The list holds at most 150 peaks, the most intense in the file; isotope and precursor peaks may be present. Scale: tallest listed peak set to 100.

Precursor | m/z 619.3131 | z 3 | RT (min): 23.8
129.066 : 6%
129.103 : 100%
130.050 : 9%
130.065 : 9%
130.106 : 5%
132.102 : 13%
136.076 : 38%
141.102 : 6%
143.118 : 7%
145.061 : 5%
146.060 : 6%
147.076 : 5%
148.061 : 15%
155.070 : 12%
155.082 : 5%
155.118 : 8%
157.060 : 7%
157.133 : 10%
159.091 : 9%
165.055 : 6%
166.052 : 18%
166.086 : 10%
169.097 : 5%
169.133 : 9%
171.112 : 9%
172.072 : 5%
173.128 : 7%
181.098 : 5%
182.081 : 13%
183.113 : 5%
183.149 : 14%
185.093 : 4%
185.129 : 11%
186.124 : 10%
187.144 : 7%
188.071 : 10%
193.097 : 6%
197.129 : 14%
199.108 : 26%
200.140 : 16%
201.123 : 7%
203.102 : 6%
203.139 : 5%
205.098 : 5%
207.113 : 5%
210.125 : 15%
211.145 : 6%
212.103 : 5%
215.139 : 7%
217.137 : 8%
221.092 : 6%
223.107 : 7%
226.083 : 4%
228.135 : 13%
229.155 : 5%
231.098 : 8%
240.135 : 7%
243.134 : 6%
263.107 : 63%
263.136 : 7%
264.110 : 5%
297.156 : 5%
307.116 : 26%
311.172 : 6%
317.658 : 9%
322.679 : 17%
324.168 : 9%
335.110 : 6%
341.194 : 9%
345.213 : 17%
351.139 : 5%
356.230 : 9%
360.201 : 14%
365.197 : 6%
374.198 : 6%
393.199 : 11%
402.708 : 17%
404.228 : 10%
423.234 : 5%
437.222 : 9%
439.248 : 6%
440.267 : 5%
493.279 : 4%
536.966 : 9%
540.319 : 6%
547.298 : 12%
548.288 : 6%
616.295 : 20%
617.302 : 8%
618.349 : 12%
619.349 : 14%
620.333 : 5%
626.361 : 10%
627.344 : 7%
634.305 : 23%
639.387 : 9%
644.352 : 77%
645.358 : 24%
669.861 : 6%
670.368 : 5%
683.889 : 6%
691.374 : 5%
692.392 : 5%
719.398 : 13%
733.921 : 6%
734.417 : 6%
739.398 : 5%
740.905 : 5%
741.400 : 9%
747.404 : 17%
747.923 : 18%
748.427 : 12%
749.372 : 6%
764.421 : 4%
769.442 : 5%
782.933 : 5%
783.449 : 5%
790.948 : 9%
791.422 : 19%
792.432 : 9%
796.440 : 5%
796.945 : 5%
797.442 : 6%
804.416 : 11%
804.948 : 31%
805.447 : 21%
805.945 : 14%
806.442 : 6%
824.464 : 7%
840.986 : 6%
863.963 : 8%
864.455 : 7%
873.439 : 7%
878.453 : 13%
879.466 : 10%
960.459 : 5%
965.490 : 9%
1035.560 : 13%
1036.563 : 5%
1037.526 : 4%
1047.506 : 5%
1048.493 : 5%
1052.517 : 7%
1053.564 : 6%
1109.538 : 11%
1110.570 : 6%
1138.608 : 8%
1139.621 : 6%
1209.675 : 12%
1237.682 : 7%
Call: [Formyl]-HRAPGSIGSSSFPSRVW (confidence 0.80)
Ion assignments: {"159.091": "imm W", "205.098": "y1", "317.658": "b6++", "322.679": "y5++", "341.194": "PSR internal", "365.197": "b7-H2O++", "374.198": "b7++", "393.199": "b3", "402.708": "b8++", "437.222": "b9-H2O++", "547.298": "y4", "616.295": "b6-H2O", "617.302": "b6-H2O 13C", "634.305": "b6", "644.352": "y5", "645.358": "y5 13C", "791.422": "y6", "792.432": "y6 13C", "804.416": "b8", "873.439": "b9-H2O", "878.453": "y7", "960.459": "b10-H2O", "965.490": "y8", "1047.506": "b11-H2O", "1048.493": "b11-NH3", "1052.517": "y9", "1109.538": "y10"}

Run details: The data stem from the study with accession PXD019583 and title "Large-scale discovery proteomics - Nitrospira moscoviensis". organism=Nitrospira moscoviensis. Sample details: strain: M-1; genome: NZ_CP011801.1; material: cells; medium: NOB mineral salts medium with nitrite; setting: membrane bioreactor, steady state; extract: membrane protein fraction (DDM solubilised). Protein digestion was performed with chymotrypsin. Analysis was carried out on Q Exactive.